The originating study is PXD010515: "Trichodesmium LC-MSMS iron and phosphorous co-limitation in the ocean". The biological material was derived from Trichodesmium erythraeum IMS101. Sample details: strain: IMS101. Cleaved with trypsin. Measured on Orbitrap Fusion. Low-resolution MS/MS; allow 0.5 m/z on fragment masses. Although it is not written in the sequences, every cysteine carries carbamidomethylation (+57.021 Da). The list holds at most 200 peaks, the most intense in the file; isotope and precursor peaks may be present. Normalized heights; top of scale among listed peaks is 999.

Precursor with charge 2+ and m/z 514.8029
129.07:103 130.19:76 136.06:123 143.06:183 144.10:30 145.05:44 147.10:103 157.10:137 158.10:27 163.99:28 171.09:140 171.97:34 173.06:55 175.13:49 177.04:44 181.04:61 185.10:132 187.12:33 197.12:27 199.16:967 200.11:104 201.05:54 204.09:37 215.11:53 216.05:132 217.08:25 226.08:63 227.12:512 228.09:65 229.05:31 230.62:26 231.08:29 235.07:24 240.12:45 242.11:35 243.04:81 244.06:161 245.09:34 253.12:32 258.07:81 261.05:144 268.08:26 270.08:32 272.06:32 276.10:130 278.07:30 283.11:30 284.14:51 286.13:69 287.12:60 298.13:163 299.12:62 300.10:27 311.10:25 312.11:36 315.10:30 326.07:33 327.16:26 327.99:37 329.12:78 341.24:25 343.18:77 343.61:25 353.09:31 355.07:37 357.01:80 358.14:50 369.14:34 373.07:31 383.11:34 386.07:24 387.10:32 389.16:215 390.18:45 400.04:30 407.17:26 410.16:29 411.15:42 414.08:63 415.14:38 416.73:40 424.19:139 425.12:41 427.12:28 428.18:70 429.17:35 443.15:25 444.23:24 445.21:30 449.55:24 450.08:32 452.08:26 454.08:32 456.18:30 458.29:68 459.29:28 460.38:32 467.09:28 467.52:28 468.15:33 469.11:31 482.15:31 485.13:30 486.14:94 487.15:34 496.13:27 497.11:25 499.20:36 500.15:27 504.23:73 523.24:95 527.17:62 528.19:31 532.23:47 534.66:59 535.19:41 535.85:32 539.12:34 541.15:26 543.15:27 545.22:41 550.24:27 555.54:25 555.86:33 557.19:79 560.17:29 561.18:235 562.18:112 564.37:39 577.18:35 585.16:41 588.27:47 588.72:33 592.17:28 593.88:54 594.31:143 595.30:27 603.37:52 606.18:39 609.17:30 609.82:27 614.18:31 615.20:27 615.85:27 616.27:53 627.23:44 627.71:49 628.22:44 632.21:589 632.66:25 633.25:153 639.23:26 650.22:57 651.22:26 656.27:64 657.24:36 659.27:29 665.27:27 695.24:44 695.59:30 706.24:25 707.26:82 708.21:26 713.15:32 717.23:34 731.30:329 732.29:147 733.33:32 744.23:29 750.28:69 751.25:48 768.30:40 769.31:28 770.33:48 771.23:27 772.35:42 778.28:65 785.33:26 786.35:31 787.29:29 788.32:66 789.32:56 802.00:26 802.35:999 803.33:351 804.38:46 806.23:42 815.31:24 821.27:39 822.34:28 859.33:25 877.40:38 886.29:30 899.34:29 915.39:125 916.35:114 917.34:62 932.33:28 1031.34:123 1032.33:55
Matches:
1. LLAVAGDLEK, near certain
Modifications: none
Chemical formula: C46H81N11O15
Error: -0.1 ppm
Cleavages seen: 9 of 9
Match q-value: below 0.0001
Protein match: Methyl-accepting chemotaxis sensory transducer with GAF sensor (Tery_0715, Q118C6)
Residues: 1296-1305
Organism: Trichodesmium erythraeum
Precursor neutral mass: 1027.591 Da
Ions assigned:
129.07  y1-H2O
147.10  y1
199.16  a2
227.12  b2
258.07  y2-H2O
276.10  y2
298.13  b3
389.16  y3
390.18  y3 isotope
486.14  y4-H2O
504.23  y4
561.18  y5
562.18  y5 isotope
632.21  y6
731.30  y7
732.29  y7 isotope
802.35  y8
803.33  y8 isotope
915.39  y9